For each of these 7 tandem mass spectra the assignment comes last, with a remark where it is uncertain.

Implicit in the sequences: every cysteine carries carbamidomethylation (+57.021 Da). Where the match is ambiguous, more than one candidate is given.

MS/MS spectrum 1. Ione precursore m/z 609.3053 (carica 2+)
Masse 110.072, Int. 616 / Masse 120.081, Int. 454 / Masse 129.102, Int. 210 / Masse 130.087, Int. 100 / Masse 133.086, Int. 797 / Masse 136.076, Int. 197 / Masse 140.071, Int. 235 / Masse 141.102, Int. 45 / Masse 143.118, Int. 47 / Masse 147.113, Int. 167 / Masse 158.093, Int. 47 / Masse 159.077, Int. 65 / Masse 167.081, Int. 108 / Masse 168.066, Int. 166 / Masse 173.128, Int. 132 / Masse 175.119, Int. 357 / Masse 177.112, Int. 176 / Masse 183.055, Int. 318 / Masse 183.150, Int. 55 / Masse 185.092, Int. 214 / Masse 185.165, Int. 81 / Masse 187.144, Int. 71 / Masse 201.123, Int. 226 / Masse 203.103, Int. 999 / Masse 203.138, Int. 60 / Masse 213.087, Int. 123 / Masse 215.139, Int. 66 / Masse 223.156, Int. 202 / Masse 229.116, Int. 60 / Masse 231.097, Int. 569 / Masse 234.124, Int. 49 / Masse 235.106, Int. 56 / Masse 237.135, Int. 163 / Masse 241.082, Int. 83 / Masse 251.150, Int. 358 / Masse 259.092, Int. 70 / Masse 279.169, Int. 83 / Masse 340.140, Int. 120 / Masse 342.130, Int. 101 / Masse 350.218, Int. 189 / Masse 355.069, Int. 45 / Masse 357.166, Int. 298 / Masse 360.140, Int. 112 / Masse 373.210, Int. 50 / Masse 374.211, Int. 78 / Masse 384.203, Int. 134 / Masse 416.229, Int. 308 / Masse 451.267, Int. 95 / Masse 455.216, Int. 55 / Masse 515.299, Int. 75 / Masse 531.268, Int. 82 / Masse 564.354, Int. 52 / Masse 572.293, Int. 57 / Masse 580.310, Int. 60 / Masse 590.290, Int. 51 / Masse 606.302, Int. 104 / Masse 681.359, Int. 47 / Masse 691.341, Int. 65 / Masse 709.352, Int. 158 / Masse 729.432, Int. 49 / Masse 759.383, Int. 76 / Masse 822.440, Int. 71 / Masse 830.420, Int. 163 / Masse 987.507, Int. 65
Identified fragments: 110.072 = imm. H, 120.081 = imm. F, 203.103 = a2, 213.087 = b2-H2O, 231.097 = b2, 279.169 = y2, 342.130 = b3-H2O, 350.218 = LVH internal, 360.140 = b3, 416.229 = y3, 451.267 = TLVH internal, 515.299 = y4, 729.432 = y6, 987.507 = y8
Peptide candidates:
1) TEEETLVHIF (0.99)
Formula: C55H84N12O19
Cleavages seen: 6 of 9
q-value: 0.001
Measured neutral mass: 1216.596 Da
Cleavage: one end was not made by the enzyme

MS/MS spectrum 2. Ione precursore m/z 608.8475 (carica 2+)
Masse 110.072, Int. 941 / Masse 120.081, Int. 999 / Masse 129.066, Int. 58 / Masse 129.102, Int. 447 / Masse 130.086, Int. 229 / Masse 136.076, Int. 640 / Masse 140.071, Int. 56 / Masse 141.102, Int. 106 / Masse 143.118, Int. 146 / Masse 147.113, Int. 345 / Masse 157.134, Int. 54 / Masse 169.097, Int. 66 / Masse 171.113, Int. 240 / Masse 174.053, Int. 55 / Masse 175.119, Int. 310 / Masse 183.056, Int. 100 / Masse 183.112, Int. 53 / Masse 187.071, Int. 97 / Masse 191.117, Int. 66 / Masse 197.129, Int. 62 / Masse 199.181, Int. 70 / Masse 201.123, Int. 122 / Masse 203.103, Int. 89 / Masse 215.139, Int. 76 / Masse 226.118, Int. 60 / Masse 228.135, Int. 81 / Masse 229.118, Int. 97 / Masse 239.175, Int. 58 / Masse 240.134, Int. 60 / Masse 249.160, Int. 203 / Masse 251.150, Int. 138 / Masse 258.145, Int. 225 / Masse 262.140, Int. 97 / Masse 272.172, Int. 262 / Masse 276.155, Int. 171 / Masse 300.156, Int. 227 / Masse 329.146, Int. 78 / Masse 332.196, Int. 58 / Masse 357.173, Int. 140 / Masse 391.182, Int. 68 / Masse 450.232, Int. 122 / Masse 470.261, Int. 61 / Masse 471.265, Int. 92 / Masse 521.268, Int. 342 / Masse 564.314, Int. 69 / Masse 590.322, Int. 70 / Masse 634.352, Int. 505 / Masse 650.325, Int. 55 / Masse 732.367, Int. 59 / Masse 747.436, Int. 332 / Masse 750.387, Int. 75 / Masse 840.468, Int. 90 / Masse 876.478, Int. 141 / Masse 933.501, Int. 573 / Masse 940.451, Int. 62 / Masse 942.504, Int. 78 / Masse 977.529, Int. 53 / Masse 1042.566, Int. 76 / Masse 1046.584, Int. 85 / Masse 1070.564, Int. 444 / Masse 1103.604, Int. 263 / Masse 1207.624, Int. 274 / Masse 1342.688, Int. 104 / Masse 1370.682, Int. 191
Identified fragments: 143.118 = a2, 171.113 = b2, 175.119 = y1, 228.135 = GLG internal, 300.156 = LGE internal, 450.232 = y4, 470.261 = b5, 521.268 = y5, 634.352 = y6, 747.436 = y7, 876.478 = y8, 933.501 = y9, 1046.584 = y10, 1103.604 = y11
Peptide candidates:
1) IGLGEILASTSR (0.99)
Formula: C52H93N15O18
Cleavages seen: 9 of 11
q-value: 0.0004
Measured neutral mass: 1215.680 Da
Cleavage: one end was not made by the enzyme

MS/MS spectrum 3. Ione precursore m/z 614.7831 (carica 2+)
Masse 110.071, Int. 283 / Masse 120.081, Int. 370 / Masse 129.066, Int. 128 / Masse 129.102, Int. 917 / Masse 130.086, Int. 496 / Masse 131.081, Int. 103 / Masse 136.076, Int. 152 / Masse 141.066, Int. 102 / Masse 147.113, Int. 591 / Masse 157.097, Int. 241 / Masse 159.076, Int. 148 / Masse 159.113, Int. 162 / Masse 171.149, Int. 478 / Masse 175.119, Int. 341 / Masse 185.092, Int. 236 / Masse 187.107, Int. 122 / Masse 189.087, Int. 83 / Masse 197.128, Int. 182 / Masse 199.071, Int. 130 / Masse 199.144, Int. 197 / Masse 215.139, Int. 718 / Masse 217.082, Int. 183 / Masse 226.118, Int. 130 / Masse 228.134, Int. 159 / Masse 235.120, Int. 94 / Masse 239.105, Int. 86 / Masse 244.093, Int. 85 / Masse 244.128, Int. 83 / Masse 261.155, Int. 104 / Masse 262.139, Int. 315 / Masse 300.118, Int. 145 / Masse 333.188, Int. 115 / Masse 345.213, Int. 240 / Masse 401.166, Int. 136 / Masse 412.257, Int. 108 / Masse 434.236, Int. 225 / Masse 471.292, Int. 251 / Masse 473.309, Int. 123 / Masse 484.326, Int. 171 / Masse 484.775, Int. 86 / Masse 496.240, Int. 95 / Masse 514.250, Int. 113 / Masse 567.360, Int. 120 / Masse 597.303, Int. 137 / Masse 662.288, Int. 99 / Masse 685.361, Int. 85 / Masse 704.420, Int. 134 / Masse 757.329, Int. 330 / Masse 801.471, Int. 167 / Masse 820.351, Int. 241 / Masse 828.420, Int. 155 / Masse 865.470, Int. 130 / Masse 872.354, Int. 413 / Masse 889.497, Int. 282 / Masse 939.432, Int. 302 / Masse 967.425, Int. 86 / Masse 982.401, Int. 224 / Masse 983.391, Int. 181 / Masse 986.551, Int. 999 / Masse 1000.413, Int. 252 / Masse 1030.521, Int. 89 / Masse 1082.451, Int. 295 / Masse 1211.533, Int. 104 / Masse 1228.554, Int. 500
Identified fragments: 120.081 = imm. F, 129.102 = y1-H2O, 130.086 = y1-NH3, 147.113 = y1, 244.128 = y2-H2O, 262.139 = y2, 662.288 = b5, 820.351 = b7, 939.432 = a8, 967.425 = b8, 1082.451 = b9, 1228.554 = parent
Peptide candidates:
1) RGEW[+3.9949]ETGFDK (0.35)
Measured neutral mass: 1227.552 Da

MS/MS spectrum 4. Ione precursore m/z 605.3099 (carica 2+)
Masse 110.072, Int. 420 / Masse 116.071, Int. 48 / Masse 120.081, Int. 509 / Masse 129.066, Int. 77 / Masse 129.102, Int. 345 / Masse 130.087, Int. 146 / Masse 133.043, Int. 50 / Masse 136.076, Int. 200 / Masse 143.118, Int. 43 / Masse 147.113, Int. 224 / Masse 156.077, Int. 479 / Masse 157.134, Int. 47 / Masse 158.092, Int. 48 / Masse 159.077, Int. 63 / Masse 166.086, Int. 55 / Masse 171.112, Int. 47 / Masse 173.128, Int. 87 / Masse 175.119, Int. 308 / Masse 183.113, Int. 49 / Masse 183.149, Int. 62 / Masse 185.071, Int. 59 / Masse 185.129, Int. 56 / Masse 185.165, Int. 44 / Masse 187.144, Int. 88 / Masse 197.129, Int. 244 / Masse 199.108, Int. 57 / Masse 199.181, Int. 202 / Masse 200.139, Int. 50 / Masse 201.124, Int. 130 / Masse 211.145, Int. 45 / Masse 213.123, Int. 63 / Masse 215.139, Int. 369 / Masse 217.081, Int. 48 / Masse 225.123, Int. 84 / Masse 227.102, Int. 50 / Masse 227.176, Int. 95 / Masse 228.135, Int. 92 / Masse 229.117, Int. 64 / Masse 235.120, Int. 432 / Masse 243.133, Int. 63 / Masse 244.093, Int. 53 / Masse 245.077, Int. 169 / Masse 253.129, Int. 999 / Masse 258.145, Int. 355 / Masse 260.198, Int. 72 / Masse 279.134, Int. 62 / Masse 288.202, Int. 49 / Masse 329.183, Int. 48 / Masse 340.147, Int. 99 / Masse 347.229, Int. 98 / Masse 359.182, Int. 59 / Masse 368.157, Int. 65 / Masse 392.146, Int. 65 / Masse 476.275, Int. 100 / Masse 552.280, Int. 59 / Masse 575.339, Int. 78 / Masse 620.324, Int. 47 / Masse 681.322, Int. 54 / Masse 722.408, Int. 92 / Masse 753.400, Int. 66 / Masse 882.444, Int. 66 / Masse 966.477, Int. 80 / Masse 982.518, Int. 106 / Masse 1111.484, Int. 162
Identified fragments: 110.072 = imm. H, 156.077 = y1, 235.120 = y2-H2O, 253.129 = y2, 258.145 = b3, 329.183 = b4, 368.157 = y3, 552.280 = y5, 681.322 = y6
Peptide candidates:
1) SGLASLEALDPH (0.90)
Formula: C52H84N14O19
Cleavages seen: 7 of 11
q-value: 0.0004
Measured neutral mass: 1208.605 Da
Cleavage: one end was not made by the enzyme
Further peaks fit a co-eluting peptide: EIDEFVESLK [z=2] - 147.113 = y1, 243.133 = b2, 260.198 = y2, 347.229 = y3, 476.275 = y4, 575.339 = y5, 722.408 = y6, 966.477 = y8

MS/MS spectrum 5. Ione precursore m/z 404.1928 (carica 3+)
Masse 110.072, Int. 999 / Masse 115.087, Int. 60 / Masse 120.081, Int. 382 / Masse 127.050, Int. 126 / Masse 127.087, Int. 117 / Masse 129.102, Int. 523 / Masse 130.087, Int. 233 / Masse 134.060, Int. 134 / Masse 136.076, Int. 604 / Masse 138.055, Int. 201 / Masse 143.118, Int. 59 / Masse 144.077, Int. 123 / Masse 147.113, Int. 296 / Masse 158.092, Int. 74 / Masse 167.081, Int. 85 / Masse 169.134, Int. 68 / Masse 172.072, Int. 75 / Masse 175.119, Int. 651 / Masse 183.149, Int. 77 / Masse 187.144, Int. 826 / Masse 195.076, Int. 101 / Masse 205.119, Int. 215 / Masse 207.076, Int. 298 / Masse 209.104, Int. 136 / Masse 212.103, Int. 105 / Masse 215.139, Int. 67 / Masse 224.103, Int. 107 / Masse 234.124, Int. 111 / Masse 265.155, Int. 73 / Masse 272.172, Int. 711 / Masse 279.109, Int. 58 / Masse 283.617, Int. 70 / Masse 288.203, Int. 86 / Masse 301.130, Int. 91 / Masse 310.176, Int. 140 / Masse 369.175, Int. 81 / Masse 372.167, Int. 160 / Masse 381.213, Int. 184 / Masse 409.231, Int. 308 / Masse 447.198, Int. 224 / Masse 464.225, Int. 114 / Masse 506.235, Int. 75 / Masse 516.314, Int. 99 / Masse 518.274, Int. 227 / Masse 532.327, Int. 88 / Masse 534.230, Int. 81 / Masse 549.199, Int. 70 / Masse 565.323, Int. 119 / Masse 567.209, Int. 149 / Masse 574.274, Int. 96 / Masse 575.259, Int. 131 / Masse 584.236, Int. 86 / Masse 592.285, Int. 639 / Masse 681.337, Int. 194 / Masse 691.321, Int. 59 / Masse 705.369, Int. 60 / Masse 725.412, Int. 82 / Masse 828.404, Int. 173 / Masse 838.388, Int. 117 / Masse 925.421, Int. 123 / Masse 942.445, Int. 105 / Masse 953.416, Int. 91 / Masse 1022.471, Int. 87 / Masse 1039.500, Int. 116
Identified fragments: 110.072 = imm. H, 120.081 = imm. F, 129.102 = y1-H2O, 130.087 = y1-NH3, 136.076 = imm. Y, 144.077 = a2, 147.113 = y1, 172.072 = b2, 310.176 = y2, 372.167 = YHA internal, 381.213 = y3, 518.274 = y4, 681.337 = y5, 828.404 = y6, 925.421 = y7-NH3, 942.445 = y7, 1022.471 = y8-NH3, 1039.500 = y8
Peptide candidates:
1) NGPNFYHAYK (0.99)
Formula: C57H75N15O15
Cleavages seen: 8 of 9
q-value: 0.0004
Measured neutral mass: 1209.557 Da
Cleavage: one end was not made by the enzyme

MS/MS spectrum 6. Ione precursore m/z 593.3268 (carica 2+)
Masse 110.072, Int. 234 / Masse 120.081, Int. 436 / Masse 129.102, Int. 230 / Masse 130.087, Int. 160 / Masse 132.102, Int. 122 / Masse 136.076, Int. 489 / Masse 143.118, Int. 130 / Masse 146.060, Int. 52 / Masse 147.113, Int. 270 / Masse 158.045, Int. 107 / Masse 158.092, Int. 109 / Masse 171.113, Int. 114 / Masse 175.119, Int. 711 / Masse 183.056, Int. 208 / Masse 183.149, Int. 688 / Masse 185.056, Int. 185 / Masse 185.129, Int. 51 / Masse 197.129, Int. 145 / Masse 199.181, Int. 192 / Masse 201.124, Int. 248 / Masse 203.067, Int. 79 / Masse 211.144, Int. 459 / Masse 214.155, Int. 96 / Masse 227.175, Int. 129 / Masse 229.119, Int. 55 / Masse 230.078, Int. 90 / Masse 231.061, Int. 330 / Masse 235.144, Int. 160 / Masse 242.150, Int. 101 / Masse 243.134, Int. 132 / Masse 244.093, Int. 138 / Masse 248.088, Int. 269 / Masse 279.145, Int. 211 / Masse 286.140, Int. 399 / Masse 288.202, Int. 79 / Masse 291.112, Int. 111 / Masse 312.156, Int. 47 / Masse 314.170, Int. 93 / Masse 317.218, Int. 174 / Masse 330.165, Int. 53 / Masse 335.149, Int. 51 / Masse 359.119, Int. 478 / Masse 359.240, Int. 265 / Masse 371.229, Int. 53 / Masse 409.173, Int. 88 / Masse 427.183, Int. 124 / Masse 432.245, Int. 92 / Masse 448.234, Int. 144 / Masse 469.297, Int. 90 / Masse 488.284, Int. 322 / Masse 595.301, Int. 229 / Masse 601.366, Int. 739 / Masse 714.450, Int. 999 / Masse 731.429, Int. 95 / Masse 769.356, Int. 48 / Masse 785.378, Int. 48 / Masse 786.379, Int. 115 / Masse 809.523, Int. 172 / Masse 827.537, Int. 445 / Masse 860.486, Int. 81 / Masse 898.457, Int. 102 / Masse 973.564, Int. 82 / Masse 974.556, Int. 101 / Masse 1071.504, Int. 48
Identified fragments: 158.092 = y1-NH3, 175.119 = y1, 203.067 = a2, 231.061 = b2, 288.202 = y2, 314.170 = LEA internal, 359.119 = b3, 359.240 = y3, 469.297 = y8-H2O^2, 488.284 = y4, 601.366 = y5, 714.450 = y6, 809.523 = y7-H2O, 827.537 = y7, 898.457 = b8
Peptide candidates:
1) N[+0.9840]DQLLLEAIR (0.95)
Formula: C51H88N14O18
Cleavages seen: 8 of 9
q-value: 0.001
Measured neutral mass: 1184.639 Da

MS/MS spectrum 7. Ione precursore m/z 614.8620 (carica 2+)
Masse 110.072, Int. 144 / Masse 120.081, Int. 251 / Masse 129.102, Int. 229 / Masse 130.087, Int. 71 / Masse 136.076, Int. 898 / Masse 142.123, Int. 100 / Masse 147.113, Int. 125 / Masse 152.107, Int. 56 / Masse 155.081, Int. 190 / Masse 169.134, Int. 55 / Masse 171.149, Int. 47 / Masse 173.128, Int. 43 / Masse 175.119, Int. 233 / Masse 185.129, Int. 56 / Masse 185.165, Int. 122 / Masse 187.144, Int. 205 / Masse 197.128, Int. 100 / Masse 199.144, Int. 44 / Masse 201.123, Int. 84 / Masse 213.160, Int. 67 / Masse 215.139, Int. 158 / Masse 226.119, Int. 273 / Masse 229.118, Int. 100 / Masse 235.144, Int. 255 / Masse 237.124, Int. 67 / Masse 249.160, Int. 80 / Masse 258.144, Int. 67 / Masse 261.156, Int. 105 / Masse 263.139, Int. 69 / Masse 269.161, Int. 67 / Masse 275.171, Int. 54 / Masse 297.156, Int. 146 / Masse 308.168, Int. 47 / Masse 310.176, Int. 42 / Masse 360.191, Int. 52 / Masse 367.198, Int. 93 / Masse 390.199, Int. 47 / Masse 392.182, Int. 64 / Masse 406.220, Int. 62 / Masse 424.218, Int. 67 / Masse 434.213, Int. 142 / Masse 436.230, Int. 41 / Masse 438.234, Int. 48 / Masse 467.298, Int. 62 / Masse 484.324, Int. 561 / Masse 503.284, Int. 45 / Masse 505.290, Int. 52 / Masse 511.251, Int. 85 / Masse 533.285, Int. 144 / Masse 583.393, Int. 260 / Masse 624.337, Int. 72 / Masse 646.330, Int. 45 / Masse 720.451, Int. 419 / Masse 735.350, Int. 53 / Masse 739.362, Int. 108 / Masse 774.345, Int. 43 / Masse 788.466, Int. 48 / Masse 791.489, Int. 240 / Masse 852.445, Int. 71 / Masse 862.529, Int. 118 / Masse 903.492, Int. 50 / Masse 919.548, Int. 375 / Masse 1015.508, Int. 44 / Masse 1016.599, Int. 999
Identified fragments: 110.072 = imm. H, 155.081 = PG internal, 169.134 = VP-CO internal, 175.119 = y1, 185.129 = a2, 185.165 = LV-CO internal, 197.128 = VP internal, 213.160 = LV internal, 226.119 = PGA internal, 297.156 = PGAA internal, 310.176 = b3, 367.198 = b4, 434.213 = PGAAH internal, 438.234 = b5, 467.298 = y4-NH3, 484.324 = y4, 533.285 = PGAAHV internal, 583.393 = y5, 646.330 = b7, 720.451 = y6, 791.489 = y7, 862.529 = y8, 919.548 = y9, 1016.599 = y10
Peptide candidates:
1) [+27.9949]-ALPGAAHVPLVR (0.90)
Formula: C56H93N17O14
Cleavages seen: 8 of 11
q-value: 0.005
Measured neutral mass: 1227.709 Da

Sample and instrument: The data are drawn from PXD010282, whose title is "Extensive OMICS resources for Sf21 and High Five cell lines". The study covers Spodoptera frugiperda and Trichoplusia ni. Cell pellets lysed by sonication in RapiGest, reduced/alkylated, TCA precipitated, LysC/trypsin digested, HLB desalted, offline high-pH RP fractionation into 10 pooled fractions; nanoLC-MS/MS DDA HCD on Orbitrap Fusion Lumos. The protease used was trypsin. Fragment peaks have been charge-reduced to 1+ wherever their charge could be determined.